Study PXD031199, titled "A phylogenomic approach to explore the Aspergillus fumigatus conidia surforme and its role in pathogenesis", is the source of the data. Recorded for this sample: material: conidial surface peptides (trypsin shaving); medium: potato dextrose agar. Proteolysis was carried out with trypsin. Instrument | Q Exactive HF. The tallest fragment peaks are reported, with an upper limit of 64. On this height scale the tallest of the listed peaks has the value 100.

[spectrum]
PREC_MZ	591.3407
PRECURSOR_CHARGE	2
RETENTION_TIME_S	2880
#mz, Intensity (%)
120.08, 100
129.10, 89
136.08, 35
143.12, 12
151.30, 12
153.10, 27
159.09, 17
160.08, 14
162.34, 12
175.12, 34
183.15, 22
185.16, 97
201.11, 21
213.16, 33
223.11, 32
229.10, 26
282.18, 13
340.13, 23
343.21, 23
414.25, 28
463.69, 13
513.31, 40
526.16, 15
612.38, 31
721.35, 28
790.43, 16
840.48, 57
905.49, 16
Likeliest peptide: VIEPMVVAPAR
Match confidence: possible
Alternatives: VLEPMVVAPAR (possible)
Annotated peaks, assuming the first: 185.16 a2 | 840.48 y8 | 513.31 y5 | 175.12 y1 | 213.16 b2 | 612.38 y6 | 414.25 y4 | 343.21 y3